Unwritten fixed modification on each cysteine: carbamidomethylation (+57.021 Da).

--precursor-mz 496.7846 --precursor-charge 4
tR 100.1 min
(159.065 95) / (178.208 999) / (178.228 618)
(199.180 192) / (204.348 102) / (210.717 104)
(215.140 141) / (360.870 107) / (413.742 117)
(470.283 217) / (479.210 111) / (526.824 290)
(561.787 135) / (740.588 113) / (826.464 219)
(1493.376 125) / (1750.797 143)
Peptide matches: {"NSSLAGAAFLLLCLLHKR": "toss-up, 60%", "something unlisted": "toss-up, 40%"}
Annotated peaks: 413.742 (y6++) | 470.283 (y7++) | 526.824 (y8++) | 826.464 (y6+)

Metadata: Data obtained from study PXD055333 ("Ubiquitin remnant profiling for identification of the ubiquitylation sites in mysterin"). Sample organism: Homo sapiens. Enzyme: trypsin. Setup: Orbitrap Fusion Lumos, HCD.